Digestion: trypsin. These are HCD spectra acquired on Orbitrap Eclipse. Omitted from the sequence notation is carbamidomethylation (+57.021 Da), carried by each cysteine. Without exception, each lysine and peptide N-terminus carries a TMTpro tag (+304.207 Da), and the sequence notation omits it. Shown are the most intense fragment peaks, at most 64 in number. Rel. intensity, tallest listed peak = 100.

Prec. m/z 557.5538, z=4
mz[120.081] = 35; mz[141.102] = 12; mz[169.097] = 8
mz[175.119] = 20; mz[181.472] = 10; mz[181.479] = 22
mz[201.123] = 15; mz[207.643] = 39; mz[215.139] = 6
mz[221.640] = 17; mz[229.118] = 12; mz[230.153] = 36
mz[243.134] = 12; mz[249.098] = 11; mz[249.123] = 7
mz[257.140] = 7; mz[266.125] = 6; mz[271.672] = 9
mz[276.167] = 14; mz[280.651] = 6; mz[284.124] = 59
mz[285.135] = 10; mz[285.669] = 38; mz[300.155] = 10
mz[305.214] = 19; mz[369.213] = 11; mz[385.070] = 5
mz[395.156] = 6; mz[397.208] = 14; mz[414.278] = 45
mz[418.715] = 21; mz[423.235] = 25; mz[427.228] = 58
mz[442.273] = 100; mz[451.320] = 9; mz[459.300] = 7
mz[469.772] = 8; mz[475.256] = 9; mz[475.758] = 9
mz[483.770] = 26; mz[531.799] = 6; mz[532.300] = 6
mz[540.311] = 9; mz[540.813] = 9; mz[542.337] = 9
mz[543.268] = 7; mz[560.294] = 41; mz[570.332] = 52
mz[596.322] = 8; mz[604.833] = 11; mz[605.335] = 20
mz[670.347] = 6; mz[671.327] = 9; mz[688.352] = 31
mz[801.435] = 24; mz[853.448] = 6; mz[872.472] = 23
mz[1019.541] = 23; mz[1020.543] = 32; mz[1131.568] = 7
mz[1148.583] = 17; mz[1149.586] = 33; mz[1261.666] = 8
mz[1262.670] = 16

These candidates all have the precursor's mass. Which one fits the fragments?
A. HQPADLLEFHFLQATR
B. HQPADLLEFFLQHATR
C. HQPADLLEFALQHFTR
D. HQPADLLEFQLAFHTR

C, HQPADLLEFALQHFTR.

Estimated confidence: secure, 99%
Peak assignments:
120.081  imm F
141.102  internal PA-CO
169.097  internal PA
175.119  y1+
201.123  internal DL-CO
215.139  internal LE-CO
221.640  b1++
229.118  internal DL
243.134  internal LE
249.123  internal FT
257.140  internal HF-CO
266.125  internal QH
276.167  y2+
280.651  y4++
284.124  internal PAD
285.135  internal HF
285.669  b2++
300.155  internal ADL
305.214  intact tag
397.208  internal PADL
414.278  a1+
418.715  b5-NH3++
423.235  y3+
427.228  b5++
442.273  b1+
475.256  b6-NH3++
475.758  b6-NH3++ M+1
483.770  b6++
531.799  b7-NH3++
532.300  b7-NH3++ M+1
540.311  b7++
540.813  b7++ M+1
542.337  a2+
543.268  y4-NH3+
560.294  y4+
570.332  b2+
596.322  b8-NH3++
604.833  b8++
670.347  y5-H2O+
671.327  y5-NH3+
688.352  y5+
801.435  y6+
853.448  b5+
872.472  y7+
1019.541  y8+
1148.583  y9+
1261.666  y10+